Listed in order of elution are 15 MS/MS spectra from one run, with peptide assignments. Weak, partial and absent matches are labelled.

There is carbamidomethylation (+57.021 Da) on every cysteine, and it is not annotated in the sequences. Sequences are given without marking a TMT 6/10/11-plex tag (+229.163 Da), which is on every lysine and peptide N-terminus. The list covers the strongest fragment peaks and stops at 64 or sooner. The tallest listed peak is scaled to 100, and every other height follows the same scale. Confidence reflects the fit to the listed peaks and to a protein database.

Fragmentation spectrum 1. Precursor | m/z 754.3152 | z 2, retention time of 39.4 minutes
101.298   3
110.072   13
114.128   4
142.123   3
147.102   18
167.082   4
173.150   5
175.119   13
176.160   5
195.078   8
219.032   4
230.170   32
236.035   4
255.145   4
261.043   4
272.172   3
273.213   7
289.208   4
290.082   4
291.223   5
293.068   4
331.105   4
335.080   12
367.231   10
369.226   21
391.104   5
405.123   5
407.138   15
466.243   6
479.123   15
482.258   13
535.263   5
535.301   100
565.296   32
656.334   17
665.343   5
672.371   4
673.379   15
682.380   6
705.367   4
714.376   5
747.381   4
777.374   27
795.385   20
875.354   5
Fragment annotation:
y1 +R: 175.119
y2 +P: 272.172
y3 +P: 369.226
b1 +H: 367.231
b2 +D: 482.258
b5 +T[Phospho]PD: 875.354
y2-NH3: 255.145
y5-H3PO4: 535.301
y7-H3PO4: 747.381
b3-H3PO4: 565.296
b5-H3PO4: 777.374
imm H: 110.072
intact tag: 230.170
Candidate: HDT[Phospho]PDPS[Phospho]PPR, very high, 99%

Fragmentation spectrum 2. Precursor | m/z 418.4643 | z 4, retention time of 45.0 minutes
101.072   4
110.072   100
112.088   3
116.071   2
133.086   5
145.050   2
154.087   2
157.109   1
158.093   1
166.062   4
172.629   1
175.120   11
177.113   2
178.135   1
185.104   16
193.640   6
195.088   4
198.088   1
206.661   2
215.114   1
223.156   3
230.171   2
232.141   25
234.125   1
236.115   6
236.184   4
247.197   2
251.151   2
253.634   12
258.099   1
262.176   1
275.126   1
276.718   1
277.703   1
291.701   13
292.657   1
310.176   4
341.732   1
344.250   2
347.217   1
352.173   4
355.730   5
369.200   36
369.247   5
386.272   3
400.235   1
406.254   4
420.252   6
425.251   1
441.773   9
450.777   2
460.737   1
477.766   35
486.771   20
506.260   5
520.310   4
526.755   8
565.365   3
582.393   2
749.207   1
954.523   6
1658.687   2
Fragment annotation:
y1 +R: 175.120
y2 +G: 232.141
y3 +H: 369.200
y3++: 185.104
y4 +H: 506.260
y4++: 253.634
y5++ +L: 310.176
b1 +R: 386.272
b1++: 193.640
b6++: 526.755
y1-H2O: 157.109
y1-NH3: 158.093
y2-NH3: 215.114
y3-NH3: 352.173
b3-H3PO4: 582.393
b3-H3PO4++: 291.701
b4-H3PO4++: 355.730
b5-H3PO4++: 420.252
b6-H3PO4: 954.523
b6-H3PO4++: 477.766
int(HG): 195.088
int(LH-CO): 223.156
int(LH): 251.151
int(HH): 275.126
imm Q: 101.072
imm H: 110.072
imm R-NH3: 112.088
intact tag: 230.171
Candidate: RLT[Phospho]QEDLHHGR, very high, 99%

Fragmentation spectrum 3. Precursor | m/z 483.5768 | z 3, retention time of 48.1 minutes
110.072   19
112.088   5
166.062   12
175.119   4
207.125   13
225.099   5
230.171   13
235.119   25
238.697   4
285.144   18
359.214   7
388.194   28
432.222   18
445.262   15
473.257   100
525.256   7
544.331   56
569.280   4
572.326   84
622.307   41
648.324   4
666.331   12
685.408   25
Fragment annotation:
y1 +R: 175.119
b1 +E: 359.214
b2 +N: 473.257
b3 +V: 572.326
b4 +L: 685.408
y4-H3PO4: 432.222
y5-H3PO4: 569.280
y5-H3PO4++: 285.144
y6-H3PO4: 666.331
a2: 445.262
a3: 544.331
int(PH-CO): 207.125
int(PH): 235.119
imm H: 110.072
imm R-NH3: 112.088
intact tag: 230.171
Candidate: ENVLPHS[Phospho]TSR, low, 50%; ENVLPHSTS[Phospho]R, very low, 30%; ENVLPHST[Phospho]SR, very low, 20%
The peaks do not settle the modification site.

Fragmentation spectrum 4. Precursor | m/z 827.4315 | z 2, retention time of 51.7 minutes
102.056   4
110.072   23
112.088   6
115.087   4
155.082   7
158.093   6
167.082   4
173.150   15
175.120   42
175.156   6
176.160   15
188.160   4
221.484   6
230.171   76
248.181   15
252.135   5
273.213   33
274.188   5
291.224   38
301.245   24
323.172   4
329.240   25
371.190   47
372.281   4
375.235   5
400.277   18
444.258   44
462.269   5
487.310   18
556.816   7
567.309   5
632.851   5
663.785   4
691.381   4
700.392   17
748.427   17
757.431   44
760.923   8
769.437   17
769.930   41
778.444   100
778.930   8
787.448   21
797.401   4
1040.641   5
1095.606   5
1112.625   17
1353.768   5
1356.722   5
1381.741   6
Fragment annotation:
y1 +R: 175.120
y2 +V: 274.188
y3 +T: 375.235
b1 +V: 329.240
b2 +A: 400.277
b3 +S: 487.310
b9: 1112.625
b9++: 556.816
y1-NH3: 158.093
y4-H3PO4: 444.258
b9-NH3: 1095.606
b12-H3PO4++: 691.381
a1: 301.245
a2: 372.281
precursor-H3PO4++: 778.444
imm R-NH3: 112.088
intact tag: 230.171
Candidate: VASPSGLRDS[Phospho]TVR, high, 90%; VASPSGLRDST[Phospho]VR, very low, 10%
The peaks do not settle the modification site.

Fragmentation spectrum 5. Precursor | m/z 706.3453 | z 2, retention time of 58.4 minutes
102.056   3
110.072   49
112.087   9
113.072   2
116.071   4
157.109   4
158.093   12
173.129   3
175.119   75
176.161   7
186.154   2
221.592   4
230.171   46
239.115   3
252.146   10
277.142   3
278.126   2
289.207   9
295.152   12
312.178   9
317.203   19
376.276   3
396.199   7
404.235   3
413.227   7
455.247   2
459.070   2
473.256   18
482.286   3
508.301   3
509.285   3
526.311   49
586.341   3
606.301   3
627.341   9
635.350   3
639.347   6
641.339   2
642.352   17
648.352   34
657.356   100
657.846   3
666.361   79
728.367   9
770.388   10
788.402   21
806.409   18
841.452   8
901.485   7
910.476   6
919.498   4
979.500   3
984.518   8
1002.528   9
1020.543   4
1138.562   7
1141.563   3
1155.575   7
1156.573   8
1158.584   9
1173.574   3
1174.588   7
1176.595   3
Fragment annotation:
y1 +R: 175.119
y2 +H: 312.178
y3 +T: 413.227
y4 +L: 526.311
y5 +D: 641.339
y6 +S: 728.367
y7 +L: 841.452
b1 +S: 317.203
b2 +S: 404.235
y1-H2O: 157.109
y1-NH3: 158.093
y2-NH3: 295.152
y3-NH3: 396.199
y4-H2O: 508.301
y4-NH3: 509.285
y8-H3PO4: 910.476
b3-H3PO4: 473.256
b4-H3PO4: 586.341
b6-H3PO4: 788.402
b7-H3PO4: 901.485
b8-H3PO4: 1002.528
a1: 289.207
precursor-H3PO4++: 657.356
int(TH): 239.115
imm H: 110.072
imm R-NH3: 112.087
intact tag: 230.171
Candidate: SSS[Phospho]LSDLTHR, very high, 99%

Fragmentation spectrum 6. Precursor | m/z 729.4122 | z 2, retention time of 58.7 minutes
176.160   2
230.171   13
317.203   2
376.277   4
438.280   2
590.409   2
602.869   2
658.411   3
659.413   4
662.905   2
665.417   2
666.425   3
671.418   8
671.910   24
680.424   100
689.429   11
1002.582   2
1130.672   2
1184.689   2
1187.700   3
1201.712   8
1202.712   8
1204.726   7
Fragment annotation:
y1 +K: 376.277
y3 +TL: 590.409
y5++ +RE: 438.280
b1 +S: 317.203
precursor-H3PO4++: 680.424
intact tag: 230.171
Candidate: SVS[Phospho]RETLK, high, 85%; SVSRET[Phospho]LK, very low, 5%
The peaks do not settle the modification site.

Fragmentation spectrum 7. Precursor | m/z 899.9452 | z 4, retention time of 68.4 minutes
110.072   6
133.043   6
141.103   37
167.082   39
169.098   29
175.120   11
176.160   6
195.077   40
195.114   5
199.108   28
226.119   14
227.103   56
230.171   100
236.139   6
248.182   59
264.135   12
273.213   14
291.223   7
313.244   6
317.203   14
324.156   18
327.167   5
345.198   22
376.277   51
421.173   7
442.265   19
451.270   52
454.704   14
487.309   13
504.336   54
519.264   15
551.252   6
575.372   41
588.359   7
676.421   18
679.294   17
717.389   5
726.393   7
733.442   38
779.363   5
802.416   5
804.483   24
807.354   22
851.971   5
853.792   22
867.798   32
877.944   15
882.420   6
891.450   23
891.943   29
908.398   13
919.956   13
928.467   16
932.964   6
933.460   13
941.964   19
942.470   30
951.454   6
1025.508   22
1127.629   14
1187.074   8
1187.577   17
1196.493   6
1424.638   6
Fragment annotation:
y1 +K: 376.277
y2 +Q: 504.336
y3 +A: 575.372
y4 +T: 676.421
y5 +G: 733.442
y6 +A: 804.483
y7++ +P: 451.270
y9 +PE: 1127.629
b1 +D: 345.198
b3 +SS: 519.264
b4 +C: 679.294
b5 +Q: 807.354
b6 +T: 908.398
b9 +SNS: 1196.493
b11 +VE: 1424.638
b12++ +K: 891.450
b13++ +T: 941.964
y2-NH3: 487.309
y7-H2O++: 442.265
y12-NH3++: 717.389
b13-H2O++: 932.964
b13-NH3++: 933.460
a1: 317.203
int(PAG): 226.119
int(PPE): 324.156
int(PAGT): 327.167
int(EKT): 588.359
imm C(cam): 133.043
intact tag: 230.171
b13++ 13C: 942.470
Candidate: DSSCQTSNSVEKTPS[Phospho]PPEPEPAGTAQK, moderate, 75%; DSSCQTSNSVEKT[Phospho]PSPPEPEPAGTAQK, very low, 20%
The peaks do not settle the modification site.

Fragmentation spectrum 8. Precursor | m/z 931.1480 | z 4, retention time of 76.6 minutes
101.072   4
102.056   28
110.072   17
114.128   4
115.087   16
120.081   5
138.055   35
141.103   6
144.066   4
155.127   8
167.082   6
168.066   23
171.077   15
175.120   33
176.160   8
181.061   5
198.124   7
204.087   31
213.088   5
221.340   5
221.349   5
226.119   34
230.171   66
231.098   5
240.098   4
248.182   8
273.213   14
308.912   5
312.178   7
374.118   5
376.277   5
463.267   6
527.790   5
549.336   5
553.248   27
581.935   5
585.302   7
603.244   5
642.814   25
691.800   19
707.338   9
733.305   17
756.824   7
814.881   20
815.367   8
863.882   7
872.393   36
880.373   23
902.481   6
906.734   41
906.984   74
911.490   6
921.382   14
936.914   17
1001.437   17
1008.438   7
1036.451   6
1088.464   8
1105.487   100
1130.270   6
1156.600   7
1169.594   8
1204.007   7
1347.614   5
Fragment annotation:
y1 +R: 175.120
y2 +H: 312.178
y6: 733.305
y7 +F: 880.373
y8 +Q: 1008.438
y9 +P: 1105.487
y9++: 553.248
y11 +EI: 1347.614
b2 +YR: 549.336
b9++: 691.800
b13++: 921.382
y9-NH3: 1088.464
b6-H3PO4++: 463.267
b7-H3PO4++: 527.790
b8-H3PO4: 1169.594
b8-H3PO4++: 585.302
b9-H3PO4++: 642.814
b10-H3PO4++: 707.338
b12-H3PO4++: 814.881
b13-H3PO4++: 872.393
b14-H3PO4++: 936.914
b15-H3PO4++: 1001.437
int(PQ-CO): 198.124
int(ET-H2O): 213.088
int(PQ): 226.119
int(ET): 231.098
int(DEE): 374.118
imm Q: 101.072
imm E: 102.056
imm H: 110.072
imm F: 120.081
intact tag: 230.171
Candidate: YRHLGS[Phospho]EDDETNDEESSTEIPQFSSCSHR, very high, 99%

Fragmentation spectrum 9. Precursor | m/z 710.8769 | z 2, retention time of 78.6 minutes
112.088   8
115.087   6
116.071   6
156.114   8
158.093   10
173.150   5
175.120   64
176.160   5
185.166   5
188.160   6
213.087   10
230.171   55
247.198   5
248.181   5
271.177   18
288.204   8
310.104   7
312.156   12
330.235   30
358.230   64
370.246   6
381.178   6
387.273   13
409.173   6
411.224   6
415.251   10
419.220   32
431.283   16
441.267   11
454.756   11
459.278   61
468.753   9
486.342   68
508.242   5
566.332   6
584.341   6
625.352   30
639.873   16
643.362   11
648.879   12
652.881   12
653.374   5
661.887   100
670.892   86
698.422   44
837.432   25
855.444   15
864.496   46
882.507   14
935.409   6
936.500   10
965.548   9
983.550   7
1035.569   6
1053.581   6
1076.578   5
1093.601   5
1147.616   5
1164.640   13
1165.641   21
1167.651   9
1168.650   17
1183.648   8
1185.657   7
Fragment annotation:
y1 +R: 175.120
y2 +L: 288.204
y3 +V: 387.273
y4 +V: 486.342
y6 +PD: 698.422
b1 +Q: 358.230
b2 +T: 459.278
b6: 935.409
y1-NH3: 158.093
y2-NH3: 271.177
y3-NH3: 370.246
y5-NH3: 584.341
y8-H3PO4: 864.496
y9-H3PO4: 965.548
b2-H2O: 441.267
b4-H3PO4: 625.352
b6-H3PO4: 837.432
b7-H3PO4: 936.500
b8-H3PO4: 1035.569
a1: 330.235
a2: 431.283
precursor-H3PO4++: 661.887
int(PD): 213.087
int(PDV): 312.156
int(PDVV): 411.224
imm R-NH3: 112.088
intact tag: 230.171
Candidate: QTPS[Phospho]PDVVLR, high, 95%

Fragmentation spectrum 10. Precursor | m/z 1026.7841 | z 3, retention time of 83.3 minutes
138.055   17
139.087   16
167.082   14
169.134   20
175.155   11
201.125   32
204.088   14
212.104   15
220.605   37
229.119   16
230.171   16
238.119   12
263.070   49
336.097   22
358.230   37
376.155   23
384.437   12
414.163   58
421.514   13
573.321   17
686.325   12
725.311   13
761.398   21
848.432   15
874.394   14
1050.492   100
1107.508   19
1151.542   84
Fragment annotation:
b1 +Q: 358.230
b3 +SQ: 573.321
b5 +TS: 761.398
b6 +S: 848.432
b8 +SD: 1050.492
b9 +T: 1151.542
y2-NH3: 229.119
int(PAS[Phospho]): 336.097
int(DIM[Oxidation]): 376.155
int(PNSD): 414.163
intact tag: 230.171
Candidate: QSQTSSSDTPAS[Phospho]PVSSSTPNSDIM[Oxidation]DIN, very low, 25%; QSQTSSSDTPASPVSSST[Phospho]PNSDIM[Oxidation]DIN, very low, 15%; QSQTSSSDTPASPVSSSTPNS[Phospho]DIM[Oxidation]DIN, very low, 10%
The peaks do not settle the modification site.

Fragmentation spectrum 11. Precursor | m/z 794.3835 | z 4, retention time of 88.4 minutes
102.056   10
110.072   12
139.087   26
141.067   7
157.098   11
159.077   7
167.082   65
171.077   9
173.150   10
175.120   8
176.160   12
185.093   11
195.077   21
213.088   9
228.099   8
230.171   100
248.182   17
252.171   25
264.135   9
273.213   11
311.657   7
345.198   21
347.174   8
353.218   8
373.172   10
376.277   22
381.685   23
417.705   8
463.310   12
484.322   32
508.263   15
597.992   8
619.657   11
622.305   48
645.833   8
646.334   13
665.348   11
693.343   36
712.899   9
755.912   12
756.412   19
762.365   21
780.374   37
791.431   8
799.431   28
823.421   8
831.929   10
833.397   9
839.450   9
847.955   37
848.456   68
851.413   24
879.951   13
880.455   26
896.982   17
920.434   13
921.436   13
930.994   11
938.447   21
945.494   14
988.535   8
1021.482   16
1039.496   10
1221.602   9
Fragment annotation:
y1 +K: 376.277
y2 +S: 463.310
y4++ +KF: 484.322
y11++: 879.951
b1 +D: 345.198
b2 +Y: 508.263
b3 +N: 622.305
b4 +A: 693.343
b5 +S: 780.374
b6 +A: 851.413
b7 +S: 938.447
b8 +T: 1039.496
y11-CH4SO++: 847.955
b5-H2O: 762.365
b6-H2O: 833.397
b7-H2O: 920.434
b8-H2O: 1021.482
b10-H3PO4: 1221.602
a4: 665.348
a6: 823.421
imm E: 102.056
intact tag: 230.171
y11-CH4SO++ 13C: 848.456
y11++ 13C: 880.455
b7-H2O 13C: 921.436
Candidate: DYNASASTIS[Phospho]PPSSM[Oxidation]EEDKFSK, high, 95%

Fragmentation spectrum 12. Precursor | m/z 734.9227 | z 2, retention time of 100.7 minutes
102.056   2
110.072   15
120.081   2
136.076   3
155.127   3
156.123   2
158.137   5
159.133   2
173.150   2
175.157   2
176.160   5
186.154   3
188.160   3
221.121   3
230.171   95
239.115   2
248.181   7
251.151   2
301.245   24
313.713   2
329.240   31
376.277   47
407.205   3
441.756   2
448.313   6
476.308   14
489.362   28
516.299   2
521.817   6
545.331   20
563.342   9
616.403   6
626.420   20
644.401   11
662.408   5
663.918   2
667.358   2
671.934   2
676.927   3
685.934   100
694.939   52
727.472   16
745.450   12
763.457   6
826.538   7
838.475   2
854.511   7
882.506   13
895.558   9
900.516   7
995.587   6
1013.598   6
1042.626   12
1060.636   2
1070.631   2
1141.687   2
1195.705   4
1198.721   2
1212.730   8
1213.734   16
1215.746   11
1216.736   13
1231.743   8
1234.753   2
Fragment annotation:
y1 +K: 376.277
y2 +I: 489.362
y3 +H: 626.420
y4 +T: 727.472
y5 +V: 826.538
b1 +V: 329.240
b2 +F: 476.308
y6-H3PO4: 895.558
y7-H3PO4: 1042.626
y7-H3PO4++: 521.817
b3-H3PO4: 545.331
b4-H3PO4: 644.401
b5-H3PO4: 745.450
b6-H3PO4: 882.506
b6-H3PO4++: 441.756
b7-H3PO4: 995.587
a1: 301.245
a2: 448.313
precursor-H3PO4++: 685.934
int(TH): 239.115
int(HI): 251.151
imm H: 110.072
imm F: 120.081
intact tag: 230.171
Candidate: VFS[Phospho]VTHIK, high, 95%

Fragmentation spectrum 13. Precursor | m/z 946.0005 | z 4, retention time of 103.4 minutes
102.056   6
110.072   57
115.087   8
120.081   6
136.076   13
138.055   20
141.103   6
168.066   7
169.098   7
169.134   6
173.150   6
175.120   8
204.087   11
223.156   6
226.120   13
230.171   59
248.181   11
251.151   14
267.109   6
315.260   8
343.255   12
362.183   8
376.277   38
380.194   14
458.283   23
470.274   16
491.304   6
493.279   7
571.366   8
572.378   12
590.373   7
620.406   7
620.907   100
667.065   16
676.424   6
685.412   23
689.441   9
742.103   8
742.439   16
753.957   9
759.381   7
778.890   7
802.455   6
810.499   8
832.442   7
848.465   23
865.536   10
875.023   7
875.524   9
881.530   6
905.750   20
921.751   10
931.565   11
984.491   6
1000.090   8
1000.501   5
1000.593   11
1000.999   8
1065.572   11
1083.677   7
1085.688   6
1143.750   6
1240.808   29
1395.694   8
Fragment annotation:
y1 +K: 376.277
y2 +D: 491.304
y3 +V: 590.373
y4 +V: 689.441
y6 +PK: 1143.750
y6++: 572.378
y7 +P: 1240.808
y7++: 620.907
y9++ +HE: 753.957
y10++ +L: 810.499
y11++ +E: 875.023
y12++ +L: 931.565
y13++ +H: 1000.090
y13+++: 667.065
y15+++ +PQ: 742.103
b1 +L: 343.255
b2 +D: 458.283
b3 +L: 571.366
b4 +N: 685.412
b5 +M[Oxidation]: 832.442
y8-H2O++: 676.424
b6-CH4SO: 881.530
a1: 315.260
int(HL-CO): 223.156
int(PQ): 226.120
int(HL): 251.151
int(HE): 267.109
int(HLE-H2O): 362.183
int(HLE): 380.194
int(HLEL): 493.279
int(PPKVVD): 865.536
imm E: 102.056
imm H: 110.072
intact tag: 230.171
y15+++ 13C: 742.439
y11++ 13C: 875.524
y13++ 13C: 1000.593
Candidate: LDLNM[Oxidation]LS[Phospho]DSENPQHLELHEPPKVVDK, low, 60%; LDLNM[Oxidation]LSDS[Phospho]ENPQHLELHEPPKVVDK, very low, 35%
The peaks do not settle the modification site.

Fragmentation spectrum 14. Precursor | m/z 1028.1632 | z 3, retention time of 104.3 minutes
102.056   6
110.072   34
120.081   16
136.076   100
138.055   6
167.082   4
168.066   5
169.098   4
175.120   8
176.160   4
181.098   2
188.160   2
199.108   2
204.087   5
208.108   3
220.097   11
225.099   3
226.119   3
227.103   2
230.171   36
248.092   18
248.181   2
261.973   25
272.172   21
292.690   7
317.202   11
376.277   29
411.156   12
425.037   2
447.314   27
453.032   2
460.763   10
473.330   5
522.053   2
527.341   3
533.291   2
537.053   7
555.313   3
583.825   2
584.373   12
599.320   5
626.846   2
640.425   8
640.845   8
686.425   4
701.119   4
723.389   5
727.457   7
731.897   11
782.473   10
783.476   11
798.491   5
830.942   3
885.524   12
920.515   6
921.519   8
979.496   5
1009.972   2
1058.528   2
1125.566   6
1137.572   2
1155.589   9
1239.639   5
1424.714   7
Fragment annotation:
y1 +R: 175.120
y2 +P: 272.172
b1 +S: 317.202
b3 +PL: 527.341
b4 +L: 640.425
b5 +S: 727.457
b6 +A: 798.491
b7 +S: 885.524
b9++ +HS: 555.313
b10++ +G: 583.825
b11++ +N: 640.845
y9-H3PO4: 1058.528
y10-H3PO4: 1155.589
y13-H3PO4: 1424.714
b13-H3PO4++: 731.897
b15-H3PO4++: 830.942
int(AP): 169.098
int(PT-H2O): 181.098
int(PT): 199.108
int(SH): 225.099
int(PPYLQ): 599.320
imm E: 102.056
imm H: 110.072
imm Y: 136.076
intact tag: 230.171
Candidate: SPLLSASHSGNVT[Phospho]PTAPPYLQESS[Phospho]PR, moderate, 80%; SPLLSASHSGNVT[Phospho]PTAPPYLQES[Phospho]SPR, very low, 15%
The peaks do not settle the modification site.

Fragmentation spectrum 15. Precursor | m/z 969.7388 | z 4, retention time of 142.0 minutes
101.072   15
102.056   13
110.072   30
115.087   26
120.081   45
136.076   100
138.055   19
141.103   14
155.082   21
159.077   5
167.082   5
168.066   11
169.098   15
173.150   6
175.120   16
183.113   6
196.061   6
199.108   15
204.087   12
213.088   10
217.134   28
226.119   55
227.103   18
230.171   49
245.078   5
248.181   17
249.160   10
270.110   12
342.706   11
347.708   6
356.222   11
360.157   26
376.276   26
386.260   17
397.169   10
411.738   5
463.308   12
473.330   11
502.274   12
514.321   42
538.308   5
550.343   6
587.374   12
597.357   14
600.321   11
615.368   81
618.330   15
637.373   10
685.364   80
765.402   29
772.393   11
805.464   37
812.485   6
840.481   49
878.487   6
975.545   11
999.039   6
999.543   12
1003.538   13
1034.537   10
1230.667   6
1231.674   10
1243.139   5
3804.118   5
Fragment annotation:
y1 +R: 175.120
y6: 685.364
y7 +S: 772.393
y11+++: 502.274
b2 +GV: 386.260
b3 +Q: 514.321
b4 +T: 615.368
b6 +PQ: 840.481
b7 +Y: 1003.538
b9 +LN: 1230.667
b4-H2O: 597.357
a4: 587.374
a6: 812.485
a7: 975.545
int(PFD): 360.157
imm Q: 101.072
imm E: 102.056
imm F: 120.081
imm Y: 136.076
intact tag: 230.171
Candidate: GVQTPQYLNPFDEPET[Phospho]FVM[Oxidation]IKDSPPQSTR, moderate, 65%; GVQTPQYLNPFDEPETFVM[Oxidation]IKDS[Phospho]PPQSTR, very low, 25%
The peaks do not settle the modification site.

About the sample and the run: The sample was prepared from Mus musculus. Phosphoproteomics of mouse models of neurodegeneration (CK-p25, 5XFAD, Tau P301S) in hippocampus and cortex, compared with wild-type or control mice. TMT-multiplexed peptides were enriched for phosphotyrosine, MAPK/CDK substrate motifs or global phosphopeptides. Sample details: method: TMT labelled, phosphopeptide enrichment, LC-MS/MS. The protease here was trypsin. Dissociation method: HCD.